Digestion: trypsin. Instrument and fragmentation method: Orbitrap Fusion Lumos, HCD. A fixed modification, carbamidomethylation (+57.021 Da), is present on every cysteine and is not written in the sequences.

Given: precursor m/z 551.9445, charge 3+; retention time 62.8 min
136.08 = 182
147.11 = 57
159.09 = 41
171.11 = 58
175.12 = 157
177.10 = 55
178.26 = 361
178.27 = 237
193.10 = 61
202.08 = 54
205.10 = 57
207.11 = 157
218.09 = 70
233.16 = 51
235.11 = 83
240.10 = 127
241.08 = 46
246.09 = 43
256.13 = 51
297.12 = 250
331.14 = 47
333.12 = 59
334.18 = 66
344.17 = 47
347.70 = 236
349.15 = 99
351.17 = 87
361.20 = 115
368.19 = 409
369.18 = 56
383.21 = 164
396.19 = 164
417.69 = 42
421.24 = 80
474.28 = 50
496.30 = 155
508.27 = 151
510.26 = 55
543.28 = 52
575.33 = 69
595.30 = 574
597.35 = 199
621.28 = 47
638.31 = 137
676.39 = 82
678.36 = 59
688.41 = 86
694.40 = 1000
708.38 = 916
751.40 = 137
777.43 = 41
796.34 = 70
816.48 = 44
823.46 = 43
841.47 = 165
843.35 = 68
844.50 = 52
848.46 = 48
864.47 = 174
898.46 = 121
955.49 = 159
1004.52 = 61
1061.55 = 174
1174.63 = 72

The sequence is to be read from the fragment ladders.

Neutral precursor mass: 1652.812 Da, from m/z 551.9445 at charge 3+.

We read the y series from the C-terminus, starting from water plus a proton (19.018):
y1 175.12: +156.10 = R
y3 383.21: +208.09 = a gap consistent with A + H
y4 496.30: +113.09 = L/I
y5 597.35: +101.05 = T
y6 694.40: +97.05 = P
y7 841.47: +147.07 = F
y8 1004.52: +163.05 = Y
y9 1061.55: +57.03 = G
y10 1174.63: +113.08 = L/I
From the final y ion to the full peptide (MH+): 479.19 = a gap of unknown composition

Take a proton (1.007) as the start and read the b series from the N-terminus:
b2 235.11: +234.10 = a gap consistent with A + Y, or F + S, or H + P
b3 349.15: +114.04 = N

b 349.15 plus y 1174.63 differs from the neutral mass plus two protons by 131.05 = M

Result: (234.10 Da)NMLGYFPTL(208.09 Da)R, incomplete where a mass is shown. Read L as L or I.

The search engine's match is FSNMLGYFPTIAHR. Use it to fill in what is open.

- FS: calculated 234.100, observed 234.10
- AH: calculated 208.096, observed 208.09
Total: 1652.813 Da calculated, 1652.812 Da from the precursor.

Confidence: very strong, 99%
Peak identities: {"y1": 175.12, "y3": 383.21, "y4": 496.30, "y5": 597.35, "y6": 694.40, "y6++": 347.70, "y7": 841.47, "y7++": 421.24, "y8": 1004.52, "y9": 1061.55, "y10": 1174.63, "b2": 235.11, "b3": 349.15, "y6-H2O": 676.39, "y7-H2O": 823.46, "b3-H2O": 331.14, "b7-NH3": 796.34, "a2": 207.11, "int(SNM)": 333.12, "int(LGY)": 334.18, "imm Y": 136.08}
Another precursor seems to contribute: FGFLQEFSK (2+, m/z 551.78): y1 147.11, b2 205.10, y4 510.26, y5 638.31, y6 751.40, y7 898.46, y8 955.49